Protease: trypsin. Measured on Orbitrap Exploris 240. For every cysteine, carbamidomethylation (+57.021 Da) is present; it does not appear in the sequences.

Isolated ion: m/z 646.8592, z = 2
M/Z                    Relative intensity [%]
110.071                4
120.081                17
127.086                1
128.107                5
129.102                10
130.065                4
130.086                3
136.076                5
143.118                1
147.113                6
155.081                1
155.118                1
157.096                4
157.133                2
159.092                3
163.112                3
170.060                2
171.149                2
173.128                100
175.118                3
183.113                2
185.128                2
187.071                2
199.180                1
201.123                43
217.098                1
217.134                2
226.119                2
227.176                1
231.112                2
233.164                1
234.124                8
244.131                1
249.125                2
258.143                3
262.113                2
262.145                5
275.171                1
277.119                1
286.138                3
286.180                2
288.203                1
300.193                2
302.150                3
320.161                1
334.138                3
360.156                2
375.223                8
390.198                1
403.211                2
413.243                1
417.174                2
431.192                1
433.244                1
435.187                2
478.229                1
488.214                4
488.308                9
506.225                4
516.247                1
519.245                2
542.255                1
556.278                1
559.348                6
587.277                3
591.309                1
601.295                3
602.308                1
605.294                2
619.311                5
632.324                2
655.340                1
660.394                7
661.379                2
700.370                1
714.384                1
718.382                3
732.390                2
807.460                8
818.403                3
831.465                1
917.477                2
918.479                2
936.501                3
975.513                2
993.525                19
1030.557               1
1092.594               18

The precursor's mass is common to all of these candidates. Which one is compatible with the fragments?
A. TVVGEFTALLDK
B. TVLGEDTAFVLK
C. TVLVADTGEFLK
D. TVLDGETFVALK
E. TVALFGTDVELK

A = TVVGEFTALLDK. The b and y ions that match come to 11 for A, 3 for B, 3 for C, 4 for D and 4 for E.

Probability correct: 99%
Fragment annotation: a2 = 173.128; b2 = 201.123; y9 = 993.525; y10 = 1092.594; F immonium = 120.081; y1-H2O = 129.102; y4 = 488.308; y7 = 807.460; y3 = 375.223; y6 = 660.394; y1 = 147.113; y5 = 559.348; int. VG = 157.096; int. VGE = 286.138; y1-NH3 = 130.086; int. FTA-H2O = 302.150; y8 = 936.501; int. GEF = 334.138; int. AL = 185.128; int. FT = 249.125; int. GE = 187.071; int. AL-CO = 157.133; int. GEFT = 435.187; b3 = 300.193; b2-H2O = 183.113; int. FT-H2O = 231.112; y9-H2O = 975.513; int. FTAL = 433.244; int. FTA = 320.161; int. LL = 227.176; int. EF = 277.119; int. LL-CO = 199.180; y2-H2O = 244.131
Likely also present: NFIVWLEDQK/2 at m/z 646.34, with y2 = 275.171; y3 = 390.198; y5 = 632.324; y6 = 818.403; y7 = 917.477; y8 = 1030.557